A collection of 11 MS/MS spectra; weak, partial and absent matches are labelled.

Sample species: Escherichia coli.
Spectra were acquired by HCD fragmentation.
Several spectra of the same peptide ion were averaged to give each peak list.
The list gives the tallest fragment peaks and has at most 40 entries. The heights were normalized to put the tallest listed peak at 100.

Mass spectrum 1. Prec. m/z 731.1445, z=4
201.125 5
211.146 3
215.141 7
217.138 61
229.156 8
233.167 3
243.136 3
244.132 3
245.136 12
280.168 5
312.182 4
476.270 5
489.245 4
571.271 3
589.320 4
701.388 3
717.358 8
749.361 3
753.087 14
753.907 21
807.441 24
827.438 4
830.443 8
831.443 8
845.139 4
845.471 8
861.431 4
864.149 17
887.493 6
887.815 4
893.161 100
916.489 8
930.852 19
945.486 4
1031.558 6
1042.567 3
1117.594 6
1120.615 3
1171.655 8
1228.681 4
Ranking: {"MLSGLYGVLRPLDLMQPYRLEMGIR": 0.90}
Explained peaks: 476.270 (y4); 753.907 (y12²⁺); 916.489 (y15²⁺); 753.087 (y19³⁺); 807.441 (y20³⁺); 845.139 (y21³⁺); 864.149 (y22³⁺); 893.161 (y23³⁺); 930.852 (y24³⁺); 245.136 (b2); 1117.594 (y9-NH3); 1042.567 (y17-NH3²⁺); 1120.615 (y19-NH3²⁺); 217.138 (a2); 201.125 (int LS); 211.146 (int PL); 215.141 (int LE-CO); 243.136 (int LE); 845.471 (y21³⁺ iso1)

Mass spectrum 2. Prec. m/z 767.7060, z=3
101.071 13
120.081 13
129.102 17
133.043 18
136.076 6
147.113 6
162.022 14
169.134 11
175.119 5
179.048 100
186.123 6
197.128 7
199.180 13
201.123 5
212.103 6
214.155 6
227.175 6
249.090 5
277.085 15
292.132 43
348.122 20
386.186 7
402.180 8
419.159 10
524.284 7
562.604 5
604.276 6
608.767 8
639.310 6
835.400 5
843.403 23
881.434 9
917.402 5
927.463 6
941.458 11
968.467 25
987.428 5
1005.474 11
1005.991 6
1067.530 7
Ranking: {"M[Oxidation]EAAGKPTDKPNLVC[Carbamidomethyl]GPVQIC[Carbamidomethyl]": 0.90}
Explained peaks: 179.048 (y1); 292.132 (y2); 277.085 (b2); 348.122 (b3); 419.159 (b4); 604.276 (b6); 917.402 (b9); 843.403 (b16²⁺); 941.458 (b18²⁺); 402.180 (y3-H2O); 249.090 (a2); 169.134 (int PV-CO); 186.123 (int GK); 197.128 (int PV); 212.103 (int PN); 101.071 (imm Q); 133.043 (imm C(cam))

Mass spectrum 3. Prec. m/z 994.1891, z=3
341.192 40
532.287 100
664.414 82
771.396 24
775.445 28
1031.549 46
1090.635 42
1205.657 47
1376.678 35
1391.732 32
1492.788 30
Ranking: {"LTERAEAFLNTELTWDGIQQPLLGHK": 0.90}
Explained peaks: 341.192 (y3); 664.414 (y6); 1090.635 (y10); 1205.657 (y11); 1391.732 (y12); 1492.788 (y13); 771.396 (b7); 1031.549 (b9); 775.445 (y7-NH3)

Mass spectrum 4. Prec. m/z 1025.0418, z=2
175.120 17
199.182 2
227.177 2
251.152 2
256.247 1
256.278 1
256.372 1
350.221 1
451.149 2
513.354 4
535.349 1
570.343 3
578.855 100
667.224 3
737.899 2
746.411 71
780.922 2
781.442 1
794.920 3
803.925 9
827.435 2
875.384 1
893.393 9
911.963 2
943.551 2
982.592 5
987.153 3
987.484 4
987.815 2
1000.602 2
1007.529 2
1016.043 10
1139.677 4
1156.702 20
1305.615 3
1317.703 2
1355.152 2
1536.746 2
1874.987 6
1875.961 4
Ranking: {"LLSEN[Deamidated]GYDPVYGARPLKR": 0.90}
Explained peaks: 175.120 (y1); 513.354 (y4); 1156.702 (y10); 578.855 (y10²⁺); 746.411 (y13²⁺); 803.925 (y14²⁺); 911.963 (y16²⁺); 227.177 (b2); 893.393 (b8); 1536.746 (b14); 1874.987 (b17); 943.551 (y8-NH3); 1139.677 (y10-NH3); 570.343 (y10-NH3²⁺); 737.899 (y13-NH3²⁺); 794.920 (y14-H2O²⁺); 875.384 (b8-H2O); 199.182 (a2); 1016.043 (parent-H2O²⁺); 451.149 (int N[Deamidated]GYD); 1875.961 (b17 iso1)

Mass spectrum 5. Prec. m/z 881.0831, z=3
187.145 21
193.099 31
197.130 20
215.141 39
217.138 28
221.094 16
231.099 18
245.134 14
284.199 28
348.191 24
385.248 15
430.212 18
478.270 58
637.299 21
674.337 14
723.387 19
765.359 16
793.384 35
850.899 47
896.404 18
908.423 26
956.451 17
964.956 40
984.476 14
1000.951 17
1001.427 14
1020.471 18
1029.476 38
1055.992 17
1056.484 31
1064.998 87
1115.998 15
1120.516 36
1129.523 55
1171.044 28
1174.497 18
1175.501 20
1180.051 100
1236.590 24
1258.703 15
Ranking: {"MIPFN[Deamidated]APPVVGTELDYMQSAMGSGK": 0.90}
Explained peaks: 348.191 (y4); 637.299 (y7); 765.359 (y8); 896.404 (y9); 1174.497 (y11); 245.134 (b2); 217.138 (a2); 1175.501 (y11 iso1)

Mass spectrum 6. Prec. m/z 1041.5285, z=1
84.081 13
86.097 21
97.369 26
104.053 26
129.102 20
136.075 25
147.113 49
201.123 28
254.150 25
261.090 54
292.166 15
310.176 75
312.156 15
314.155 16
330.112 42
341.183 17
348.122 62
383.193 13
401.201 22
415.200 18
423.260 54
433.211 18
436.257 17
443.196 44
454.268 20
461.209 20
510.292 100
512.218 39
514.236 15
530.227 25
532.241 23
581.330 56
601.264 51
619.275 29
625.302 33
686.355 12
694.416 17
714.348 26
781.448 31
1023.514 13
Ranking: {"MESLASLYK": 0.99}
Explained peaks: 147.113 (y1); 310.176 (y2); 423.260 (y3); 510.292 (y4); 581.330 (y5); 694.416 (y6); 781.448 (y7); 261.090 (b2); 348.122 (b3); 461.209 (b4); 532.241 (b5); 619.275 (b6); 129.102 (y1-H2O); 292.166 (y2-H2O); 443.196 (b4-H2O); 514.236 (b5-H2O); 601.264 (b6-H2O); 714.348 (b7-H2O); 433.211 (a4); 1023.514 (parent-H2O); 201.123 (int SL); 401.201 (int ESLA); 84.081 (imm K-NH3); 86.097 (imm L/I); 104.053 (imm M); 136.075 (imm Y)

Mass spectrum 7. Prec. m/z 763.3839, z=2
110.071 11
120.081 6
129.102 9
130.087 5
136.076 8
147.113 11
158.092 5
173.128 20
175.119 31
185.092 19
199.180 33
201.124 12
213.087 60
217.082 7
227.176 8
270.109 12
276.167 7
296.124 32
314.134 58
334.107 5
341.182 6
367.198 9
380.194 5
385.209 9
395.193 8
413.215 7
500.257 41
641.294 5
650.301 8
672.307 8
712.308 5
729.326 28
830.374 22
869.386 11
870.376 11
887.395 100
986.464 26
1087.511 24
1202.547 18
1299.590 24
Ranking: {"LLPDTVGTGGDSHTR": 0.99}
Explained peaks: 175.119 (y1); 276.167 (y2); 500.257 (y4); 672.307 (y6); 729.326 (y7); 830.374 (y8); 887.395 (y9); 986.464 (y10); 1087.511 (y11); 1202.547 (y12); 1299.590 (y13); 650.301 (y13²⁺); 227.176 (b2); 158.092 (y1-NH3); 869.386 (y9-H2O); 870.376 (y9-NH3); 641.294 (y13-H2O²⁺); 199.180 (a2); 173.128 (int TV-CO); 185.092 (int PD-CO); 201.124 (int TV); 213.087 (int PD); 217.082 (int DT); 296.124 (int PDT-H2O); 314.134 (int PDT); 110.071 (imm H)

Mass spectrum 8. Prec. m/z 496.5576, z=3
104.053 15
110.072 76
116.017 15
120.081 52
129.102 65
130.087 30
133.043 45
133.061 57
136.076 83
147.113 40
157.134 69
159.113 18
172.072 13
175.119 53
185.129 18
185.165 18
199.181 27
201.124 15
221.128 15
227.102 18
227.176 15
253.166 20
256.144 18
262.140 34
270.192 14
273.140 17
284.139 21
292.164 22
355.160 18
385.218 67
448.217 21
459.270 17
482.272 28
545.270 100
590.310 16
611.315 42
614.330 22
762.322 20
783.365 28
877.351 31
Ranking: {"LRDPEN[Deamidated]GC[Carbamidomethyl]PWDK": 0.99}
Explained peaks: 147.113 (y1); 262.140 (y2); 448.217 (y3); 545.270 (y4); 273.140 (y4²⁺); 762.322 (y6); 877.351 (y7); 270.192 (b2); 385.218 (b3); 482.272 (b4); 611.315 (b5); 783.365 (b7); 129.102 (y1-H2O); 130.087 (y1-NH3); 253.166 (b2-NH3); 355.160 (b6-NH3²⁺); 133.043 (imm C(cam))

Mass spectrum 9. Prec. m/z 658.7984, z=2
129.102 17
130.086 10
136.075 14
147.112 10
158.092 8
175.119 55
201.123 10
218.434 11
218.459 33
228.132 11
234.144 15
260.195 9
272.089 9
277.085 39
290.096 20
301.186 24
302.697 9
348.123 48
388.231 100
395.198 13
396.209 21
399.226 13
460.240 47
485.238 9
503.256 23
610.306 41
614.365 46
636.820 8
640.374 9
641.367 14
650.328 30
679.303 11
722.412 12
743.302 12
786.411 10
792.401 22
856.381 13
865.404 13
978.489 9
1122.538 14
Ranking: {"M[Oxidation]EAIINSM[Oxidation]TM[Oxidation]K": 0.99}
Explained peaks: 147.112 (y1); 395.198 (y3); 743.302 (y6); 856.381 (y7); 485.238 (y8²⁺); 277.085 (b2); 348.123 (b3); 129.102 (y1-H2O); 130.086 (y1-NH3); 679.303 (y6-CH4SO); 792.401 (y7-CH4SO)

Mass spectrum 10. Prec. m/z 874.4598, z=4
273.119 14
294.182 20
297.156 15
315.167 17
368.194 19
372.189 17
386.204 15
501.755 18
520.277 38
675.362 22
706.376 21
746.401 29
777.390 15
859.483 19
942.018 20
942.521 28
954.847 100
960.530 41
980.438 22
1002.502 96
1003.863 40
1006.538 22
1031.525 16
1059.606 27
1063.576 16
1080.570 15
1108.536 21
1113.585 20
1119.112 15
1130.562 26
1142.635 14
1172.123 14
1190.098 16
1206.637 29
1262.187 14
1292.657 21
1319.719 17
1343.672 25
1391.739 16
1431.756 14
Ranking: {"LN[Deamidated]SAVFPGGQGGPLMHVIAGKAVALKEAMEPEFK": 0.70, "LNSAVFPGGQ[Deamidated]GGPLMHVIAGKAVALKEAMEPEFK": 0.15}
Explained peaks for the leading candidate: 294.182 (y2); 520.277 (y4); 980.438 (y8); 1108.536 (y9); 1292.657 (y11); 1262.187 (y24²⁺); 1431.756 (y28²⁺); 954.847 (y28³⁺); 1003.863 (y29³⁺)

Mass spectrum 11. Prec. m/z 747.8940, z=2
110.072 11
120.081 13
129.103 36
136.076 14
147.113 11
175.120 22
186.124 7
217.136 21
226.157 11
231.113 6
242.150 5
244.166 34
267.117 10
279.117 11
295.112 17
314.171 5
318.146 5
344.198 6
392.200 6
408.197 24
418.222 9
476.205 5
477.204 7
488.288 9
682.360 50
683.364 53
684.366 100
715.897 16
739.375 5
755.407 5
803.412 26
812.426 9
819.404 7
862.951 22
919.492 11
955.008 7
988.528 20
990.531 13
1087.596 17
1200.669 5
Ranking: {"M[Oxidation]FIVGKPTIMGER": 0.90}
Explained peaks: 175.120 (y1); 803.412 (y7); 988.528 (y9); 1087.596 (y10); 295.112 (b2); 408.197 (b3); 231.113 (b2-CH4SO); 344.198 (b3-CH4SO); 267.117 (a2); 715.897 (parent-CH4SO²⁺); 120.081 (imm F)